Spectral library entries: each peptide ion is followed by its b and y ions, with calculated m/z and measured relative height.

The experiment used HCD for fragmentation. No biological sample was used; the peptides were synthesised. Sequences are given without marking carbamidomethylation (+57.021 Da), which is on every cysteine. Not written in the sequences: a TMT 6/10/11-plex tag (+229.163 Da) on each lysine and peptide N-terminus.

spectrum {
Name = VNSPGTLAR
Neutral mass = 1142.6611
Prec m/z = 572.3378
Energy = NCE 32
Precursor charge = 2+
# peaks
175.119	100 = y1
246.156	5 = y2
329.239	50 = b1
359.240	4 = y3
443.282	24 = b2
517.309	3 = y5
530.314	38 = b3
614.362	31 = y6
684.388	15 = b5
701.394	23 = y7
785.435	53 = b6
815.437	77 = y8
898.520	41 = b7
969.557	49 = b8
}

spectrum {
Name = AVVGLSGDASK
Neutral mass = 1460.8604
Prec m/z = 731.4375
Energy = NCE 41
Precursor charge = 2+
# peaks
301.207	100 = b1
376.276	25 = y1
400.276	99 = b2
463.308	24 = y2
499.344	40 = b3
534.345	65 = y3
556.366	46 = b4
649.372	7 = y4
669.450	20 = b5
706.393	16 = y5
756.482	9 = b6
793.425	30 = y6
813.503	2 = b7
906.509	10 = y7
928.530	27 = b8
963.531	37 = y8
999.567	5 = b9
1062.599	24 = y9
1086.599	2 = b10
1161.668	9 = y10
}

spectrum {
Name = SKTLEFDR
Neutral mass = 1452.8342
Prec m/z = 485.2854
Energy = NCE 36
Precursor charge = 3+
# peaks
175.119	100 = y1
290.146	3 = y2
317.202	4 = b1
337.734	7 = b2^2
388.258	16 = b3^2
437.214	18 = y3
444.800	24 = b4^2
509.321	66 = b5^2
566.257	6 = y4
582.855	17 = b6^2
640.369	100 = b7^2
679.341	6 = y5
780.389	6 = y6
}

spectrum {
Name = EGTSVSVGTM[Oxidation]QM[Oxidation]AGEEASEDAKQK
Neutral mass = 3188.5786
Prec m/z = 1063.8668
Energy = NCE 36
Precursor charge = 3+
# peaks
359.213	18 = b1
376.276	24 = y1
416.234	6 = b2
431.300	7 = y3^2
466.818	100 = y4^2
504.334	21 = y2
517.282	15 = b3
524.332	15 = y5^2
588.853	4 = y6^2
604.314	28 = b4
632.369	15 = y7^2
667.888	25 = y8^2
703.382	51 = b5
732.409	21 = y9^2
790.414	55 = b6
796.930	6 = y10^2
825.441	22 = y11^2
860.960	21 = y12^2
889.483	55 = b7
932.629	29 = y4
934.477	4 = y13^2
946.504	26 = b8
998.507	4 = y14^2
1047.552	27 = b9
1151.059	4 = y17^2
1176.699	15 = y6
1194.587	11 = b10
1244.109	2 = y19^2
1263.731	32 = y7
1322.646	6 = b11
1334.768	26 = y8
1343.633	6 = b22^2
1463.811	17 = y9
1649.875	14 = y11
1720.912	10 = y12
}

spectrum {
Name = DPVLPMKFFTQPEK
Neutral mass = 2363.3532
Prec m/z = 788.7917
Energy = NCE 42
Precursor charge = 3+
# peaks
345.197	100 = b1
376.276	32 = y1
442.250	11 = b2
505.318	7 = y2
541.318	32 = b3
602.371	70 = y3
620.380	11 = b7^2
654.402	34 = b4
693.915	8 = b8^2
730.430	8 = y4
741.940	3 = y8^2
751.455	2 = b5
767.449	7 = b9^2
817.973	3 = b10^2
831.477	12 = y5
855.986	20 = y10^2
882.002	6 = b11^2
882.496	10 = b6
912.528	7 = y11^2
978.546	7 = y6
1010.589	8 = y13^2
1125.614	6 = y7
1710.965	2 = y10
}

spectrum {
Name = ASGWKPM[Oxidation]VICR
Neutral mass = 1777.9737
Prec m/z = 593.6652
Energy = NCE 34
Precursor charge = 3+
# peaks
175.119	32 = y1
301.207	12 = b1
335.150	3 = y2
388.239	5 = b2
396.199	3 = y6^2
445.261	6 = b3
448.234	4 = y3
494.803	100 = b5^2
543.329	5 = b6^2
547.302	6 = y4
574.828	3 = y7^2
616.847	12 = b7^2
631.340	6 = b4
666.381	14 = b8^2
696.378	2 = y9^2
722.923	10 = b9^2
739.894	5 = y10^2
791.390	8 = y6
802.938	6 = b10^2
988.598	2 = b5
}

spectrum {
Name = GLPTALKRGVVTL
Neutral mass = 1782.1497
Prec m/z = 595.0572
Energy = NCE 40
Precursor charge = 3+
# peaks
132.102	13 = y1
233.150	42 = y2
287.192	66 = b1
332.218	2 = y3
400.276	100 = b2
501.337	3 = y7^2
570.381	31 = b7^2
593.398	5 = y9^2
598.376	20 = b4
643.922	3 = y10^2
644.409	7 = y6
648.432	9 = b8^2
669.413	29 = b5
676.943	4 = b9^2
692.448	46 = y11^2
726.477	8 = b10^2
748.990	10 = y12^2
776.011	2 = b11^2
782.497	6 = b6
1001.667	3 = y7
1185.788	2 = y9
1286.836	2 = y10
1383.889	4 = y11
}

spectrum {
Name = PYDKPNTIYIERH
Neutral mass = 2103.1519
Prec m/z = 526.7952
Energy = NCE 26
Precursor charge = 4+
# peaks
156.077	12 = y1
277.656	4 = y4^2
312.178	2 = y2
359.188	13 = y5^2
415.730	3 = y6^2
441.220	11 = y3
466.253	1 = y7^2
481.789	100 = b4^2
554.305	22 = y4
571.801	6 = y9^2
587.337	16 = b6^2
605.313	2 = b3
637.861	57 = b7^2
650.368	6 = b12^3
694.403	24 = b8^2
717.368	65 = y5
775.935	7 = b9^2
830.452	5 = y6
931.500	1 = y7
}